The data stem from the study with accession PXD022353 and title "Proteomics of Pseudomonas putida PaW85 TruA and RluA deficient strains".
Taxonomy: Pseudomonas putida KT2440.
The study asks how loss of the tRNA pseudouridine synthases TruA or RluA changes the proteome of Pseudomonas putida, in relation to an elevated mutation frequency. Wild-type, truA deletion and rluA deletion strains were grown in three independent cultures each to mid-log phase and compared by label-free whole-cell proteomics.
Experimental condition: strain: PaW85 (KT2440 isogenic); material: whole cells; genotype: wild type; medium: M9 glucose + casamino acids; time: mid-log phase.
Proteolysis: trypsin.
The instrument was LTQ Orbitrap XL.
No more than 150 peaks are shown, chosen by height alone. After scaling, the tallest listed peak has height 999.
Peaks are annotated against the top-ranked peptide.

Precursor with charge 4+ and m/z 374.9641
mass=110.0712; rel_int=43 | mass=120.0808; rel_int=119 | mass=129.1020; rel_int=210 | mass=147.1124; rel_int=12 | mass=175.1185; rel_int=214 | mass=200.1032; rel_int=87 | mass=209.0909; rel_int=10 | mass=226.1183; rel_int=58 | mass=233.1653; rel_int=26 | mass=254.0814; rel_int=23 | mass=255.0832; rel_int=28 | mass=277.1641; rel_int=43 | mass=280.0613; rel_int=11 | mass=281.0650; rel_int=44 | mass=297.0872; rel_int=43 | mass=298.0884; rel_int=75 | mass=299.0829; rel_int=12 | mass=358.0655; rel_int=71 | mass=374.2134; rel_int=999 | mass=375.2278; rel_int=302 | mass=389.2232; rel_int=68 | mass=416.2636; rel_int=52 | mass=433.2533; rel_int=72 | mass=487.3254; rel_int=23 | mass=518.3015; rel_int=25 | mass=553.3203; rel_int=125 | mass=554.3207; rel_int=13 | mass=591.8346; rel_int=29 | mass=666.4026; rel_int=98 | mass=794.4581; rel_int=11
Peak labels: 175.1185 y1, 416.2636 y3, 553.3203 y4, 277.1641 y4^2, 666.4026 y5, 794.4581 y6, 433.2533 y7^2, 518.3015 y9^2, 591.8346 y10^2, 389.2232 y6-NH3^2, 200.1032 internal AQ, 110.0712 immonium H, 120.0808 immonium F, 554.3207 y4 iso1
Plausible peptides:
#1 ADKFGLAQLHQLR - high
Modified residues: none; Chemical formula: C67H109N21O18; Explained intensity: 34%; Bonds covered: 8 of 12; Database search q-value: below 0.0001; Protein's organism: Pseudomonas putida; Residues the ladder does not order: A1-K3, G5-L6, Q11-L12